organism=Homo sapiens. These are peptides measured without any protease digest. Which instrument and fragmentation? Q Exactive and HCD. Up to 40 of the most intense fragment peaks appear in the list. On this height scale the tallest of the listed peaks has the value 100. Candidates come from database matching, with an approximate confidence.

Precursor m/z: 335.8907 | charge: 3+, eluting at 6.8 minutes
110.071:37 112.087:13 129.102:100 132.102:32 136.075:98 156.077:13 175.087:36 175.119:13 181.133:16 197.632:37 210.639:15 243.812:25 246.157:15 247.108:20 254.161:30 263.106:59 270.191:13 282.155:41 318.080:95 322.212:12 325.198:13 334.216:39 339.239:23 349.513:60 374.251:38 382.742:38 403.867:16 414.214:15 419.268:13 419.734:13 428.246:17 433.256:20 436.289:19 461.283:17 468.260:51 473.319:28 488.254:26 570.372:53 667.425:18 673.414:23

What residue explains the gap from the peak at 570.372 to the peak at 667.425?
gap=97.053; residue=proline (P); residue mass=97.053

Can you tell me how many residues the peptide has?
Peptide length = 9 residues.

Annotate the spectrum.
y3 +ARK: 374.251
y4 +V: 473.319
y5 +P: 570.372
y6 +P: 667.425
y6++: 334.216
y7++ +P: 382.742
b3 +KLP: 339.239
b4 +P: 436.289
y1-H2O: 129.102
b3-NH3: 322.212
b4-NH3: 419.268
Imm-R-NH3: 112.087

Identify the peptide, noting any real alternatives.
KLPPPVARK
Reliability: almost certain, 99%
Lower-ranked matches: n/a

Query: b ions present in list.
b3 and b4.

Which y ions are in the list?
y3, y4, y5, y6 and y7.

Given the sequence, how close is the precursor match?
From the calculated m/z, 335.8904, an error of +0.8 ppm follows.

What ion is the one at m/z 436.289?
m/z 436.289 represents b4, namely the first 4 residues (KLPP), charge 1+.